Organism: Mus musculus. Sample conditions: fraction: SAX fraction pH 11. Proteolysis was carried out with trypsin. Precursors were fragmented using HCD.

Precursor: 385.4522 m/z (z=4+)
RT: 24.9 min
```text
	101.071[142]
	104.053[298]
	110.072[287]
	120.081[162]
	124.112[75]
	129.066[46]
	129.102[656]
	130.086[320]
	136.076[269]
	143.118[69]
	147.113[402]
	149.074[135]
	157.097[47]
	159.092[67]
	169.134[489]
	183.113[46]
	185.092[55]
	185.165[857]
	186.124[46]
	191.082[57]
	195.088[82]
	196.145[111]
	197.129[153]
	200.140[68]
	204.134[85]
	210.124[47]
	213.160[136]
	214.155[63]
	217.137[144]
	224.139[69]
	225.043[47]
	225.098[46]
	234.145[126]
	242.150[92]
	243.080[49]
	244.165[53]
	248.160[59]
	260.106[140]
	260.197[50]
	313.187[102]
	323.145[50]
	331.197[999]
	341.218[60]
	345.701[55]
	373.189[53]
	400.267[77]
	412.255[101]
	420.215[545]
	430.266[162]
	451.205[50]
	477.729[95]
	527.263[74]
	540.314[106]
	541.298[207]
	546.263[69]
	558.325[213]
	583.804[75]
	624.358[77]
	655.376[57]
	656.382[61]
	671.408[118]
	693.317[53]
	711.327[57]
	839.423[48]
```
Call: LMQLVDHRGGGGGGGK 0.90
Monoisotopic mass: 1537.7783 Da
Precursor error: +0.9 ppm
Matched intensity: 35%
Bonds covered: 7 of 15
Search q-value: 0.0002
Protein match: RNA helicase (Ddx17, Q3U741)
Residues: 469-484
Order not fixed by the main ion series: L1-Q3, H7-R8
Matched peaks:
101.071,imm(Q)
104.053,imm(M)
110.072,imm(H)
129.102,y1-H2O
130.086,y1-NH3
147.113,y1
186.124,y2-H2O
204.134,y2
217.137,a2
341.218,int. QLV
373.189,b3
420.215,y10(2+)
477.729,y11(2+)
527.263,y12(2+)
546.263,y8
583.804,y13(2+)
839.423,y10